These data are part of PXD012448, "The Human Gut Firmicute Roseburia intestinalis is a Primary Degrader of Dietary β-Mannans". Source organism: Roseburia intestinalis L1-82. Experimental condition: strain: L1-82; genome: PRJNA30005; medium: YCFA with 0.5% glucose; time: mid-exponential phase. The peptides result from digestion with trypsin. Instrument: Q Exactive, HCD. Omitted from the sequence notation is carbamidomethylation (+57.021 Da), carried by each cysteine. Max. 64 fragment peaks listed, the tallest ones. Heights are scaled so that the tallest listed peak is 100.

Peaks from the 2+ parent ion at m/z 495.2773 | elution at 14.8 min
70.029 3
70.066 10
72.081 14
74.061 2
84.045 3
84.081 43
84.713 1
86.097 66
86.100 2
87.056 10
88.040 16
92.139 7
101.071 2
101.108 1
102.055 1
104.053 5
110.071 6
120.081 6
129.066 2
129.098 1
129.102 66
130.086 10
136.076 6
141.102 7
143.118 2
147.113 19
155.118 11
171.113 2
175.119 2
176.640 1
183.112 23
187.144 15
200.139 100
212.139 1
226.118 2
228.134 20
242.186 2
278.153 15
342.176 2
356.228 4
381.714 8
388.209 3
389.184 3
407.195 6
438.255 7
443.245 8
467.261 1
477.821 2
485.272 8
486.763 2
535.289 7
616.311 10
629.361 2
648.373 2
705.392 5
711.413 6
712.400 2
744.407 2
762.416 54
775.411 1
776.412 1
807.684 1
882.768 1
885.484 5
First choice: NLGGIKEMK - almost certain
Modifications: none; Precursor mass error: +2.5 ppm; Explained intensity: 71%; Backbone bonds with an ion: 8 of 8; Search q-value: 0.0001; Protein: Small ribosomal subunit protein uS2 (rpsB, A0AAQ2UBM2); Protein positions: 147-155; Organism: Roseburia intestinalis; Measured neutral mass: 988.540 Da; Order not shown by the fragments: none
Assignments:
147.113 → y1
278.153 → y2
407.195 → y3
535.289 → y4
648.373 → y5
705.392 → y6
762.416 → y7
381.714 → y7^2
438.255 → y8^2
228.134 → b2
342.176 → b4
712.400 → b7
129.102 → y1-H2O
130.086 → y1-NH3
389.184 → y3-H2O
744.407 → y7-H2O
87.056 → a1
200.139 → a2
486.763 → precursor-NH3^2
143.118 → internal-LG-CO
171.113 → internal-LG
242.186 → internal-IK
356.228 → internal-GGIK
84.045 → E-H2O immonium
84.081 → K-NH3 immonium
86.097 → L/I immonium
101.108 → K immonium
102.055 → E immonium
104.053 → M immonium